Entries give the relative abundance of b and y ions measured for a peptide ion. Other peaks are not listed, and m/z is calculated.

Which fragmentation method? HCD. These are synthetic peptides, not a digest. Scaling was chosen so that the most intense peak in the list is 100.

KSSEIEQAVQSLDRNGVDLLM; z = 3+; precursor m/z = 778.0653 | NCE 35
150.06 33 y1
216.13 2 b2
263.14 20 y2
401.70 4 b7^2
432.21 4 b4
437.22 8 b8^2
545.29 10 b5
594.30 2 b11^2
674.34 9 b6
802.39 11 b7
843.43 4 b15^2
871.94 4 b16^2
873.43 26 b8
921.47 5 b17^2
972.50 11 b9
978.98 100 b18^2
1032.51 2 y9
1035.53 18 b19^2
1100.56 4 b10
1232.63 3 y11
1415.70 2 b13

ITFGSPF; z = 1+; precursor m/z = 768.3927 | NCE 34
166.09 1 y1
215.14 8 b2
263.14 100 y2
350.17 9 y3
419.23 3 b4
506.26 4 b5
554.26 2 y5

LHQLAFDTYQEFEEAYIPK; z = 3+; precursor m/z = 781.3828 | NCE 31
147.11 14 y1
244.17 100 y2
251.15 20 b2
357.25 19 y3
379.21 20 b3
413.22 2 b7^2
463.74 8 b8^2
492.29 10 b4
520.31 8 y4
545.27 2 b9^2
563.33 26 b5
591.35 10 y5
609.30 2 b10^2
673.82 7 b11^2
710.40 16 b6
720.39 15 y6
747.36 3 b12^2
811.88 3 b13^2
825.43 14 b7
849.44 16 y7
876.40 3 b14^2
926.47 26 b8
996.50 19 y8
1089.54 12 b9
1125.55 16 y9
1217.59 5 b10
1253.60 6 y10
1346.64 6 b11
1416.67 2 y11

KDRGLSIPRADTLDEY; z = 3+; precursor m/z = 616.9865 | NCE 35
182.08 54 y1
311.12 2 y2
329.19 1 b6^2
385.73 2 b7^2
400.23 3 b3
512.31 3 b9^2
605.34 26 b11^2
655.86 14 b12^2
657.37 2 b6
712.40 12 b13^2
769.92 100 b14^2
834.44 27 b15^2

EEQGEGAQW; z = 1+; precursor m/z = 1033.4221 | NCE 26
205.10 1 y1
259.09 10 b2
333.16 57 y2
387.15 26 b3
404.19 7 y3
444.17 26 b4
461.21 23 y4
573.22 50 b5
590.26 22 y5
630.24 30 b6
647.28 61 y6
701.27 100 b7
775.34 49 y7
829.33 87 b8
904.38 3 y8

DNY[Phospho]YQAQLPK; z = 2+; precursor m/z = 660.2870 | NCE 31
147.11 17 y1
230.08 46 b2
244.17 100 y2
357.25 30 y3
473.11 63 b3
485.31 15 y4
556.35 47 y5
602.77 1 y9^2
636.17 10 b4
684.40 39 y6
764.23 4 b5
835.27 6 b6
847.47 44 y7
963.32 2 b7
1076.41 3 b8
1090.50 28 y8